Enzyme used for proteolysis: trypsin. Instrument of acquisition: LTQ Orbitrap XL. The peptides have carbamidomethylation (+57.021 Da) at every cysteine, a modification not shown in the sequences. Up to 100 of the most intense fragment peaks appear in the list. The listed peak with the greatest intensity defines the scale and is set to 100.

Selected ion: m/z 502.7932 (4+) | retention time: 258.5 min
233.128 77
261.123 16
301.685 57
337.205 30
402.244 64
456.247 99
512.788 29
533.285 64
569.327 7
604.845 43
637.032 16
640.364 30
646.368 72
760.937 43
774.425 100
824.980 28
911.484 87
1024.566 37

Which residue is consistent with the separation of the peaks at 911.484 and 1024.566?
The distance between the peaks is 113.082, which fits the residue mass of leucine or isoleucine (L/I), 113.084.

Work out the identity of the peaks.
{"402.244": "y4", "533.285": "y5", "646.368": "y6", "774.425": "y7", "911.484": "y8", "456.247": "y8²⁺", "1024.566": "y9", "512.788": "y9²⁺", "569.327": "y10²⁺", "604.845": "y11²⁺", "640.364": "y12²⁺", "760.937": "y15²⁺", "824.980": "y16²⁺", "637.032": "y18³⁺", "233.128": "internal PY-CO", "261.123": "internal PY"}

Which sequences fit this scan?
VPYKGALAAIIHQLMGGLR [99%]

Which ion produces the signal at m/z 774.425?
The peak at m/z 774.425 is y7: the last 7 residues (QLMGGLR), charge 1+.

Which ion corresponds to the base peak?
Peak m/z 774.425 -> y7: the last 7 residues (QLMGGLR), charge 1+.

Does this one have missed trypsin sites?
1, located after K4.

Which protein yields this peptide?
Inosine-5'-monophosphate dehydrogenase (guaB, Q88P22), residues 423 to 441.